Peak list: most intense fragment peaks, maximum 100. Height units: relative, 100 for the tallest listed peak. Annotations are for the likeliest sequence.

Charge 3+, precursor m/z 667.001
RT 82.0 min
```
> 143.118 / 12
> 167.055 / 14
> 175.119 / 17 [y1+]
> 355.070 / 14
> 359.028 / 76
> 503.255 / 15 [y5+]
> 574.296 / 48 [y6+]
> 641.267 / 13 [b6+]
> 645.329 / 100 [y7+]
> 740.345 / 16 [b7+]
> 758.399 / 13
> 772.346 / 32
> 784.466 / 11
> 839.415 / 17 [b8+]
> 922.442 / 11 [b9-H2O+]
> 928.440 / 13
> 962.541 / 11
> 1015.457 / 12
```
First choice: AGM(ox)HEVVVTEATLAAADAAR (0.90)
Modifications: oxidation on M3 | Monoisotopic mass: 1997.9840 Da | Explained intensity: 53% | Bonds covered: 7 of 19 | Source protein: Isopenicillin N synthase-like Fe(2+) 2OG dioxygenase domain-containing protein (CHLRE_13g586400v5, A0A2K3D0Q6) | Species: Chlamydomonas reinhardtii | Residues whose order the peaks leave open: A1-V6, T9-L13, A16-A19

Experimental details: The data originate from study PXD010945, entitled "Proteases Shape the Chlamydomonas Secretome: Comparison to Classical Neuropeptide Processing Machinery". The sample was prepared from Chlamydomonas reinhardtii. Recorded for this sample: material: soluble secretome of mating gametes; extract: SDS-PAGE gel slice, tryptic digest. Proteolysis: trypsin. Data were collected on Orbitrap Fusion.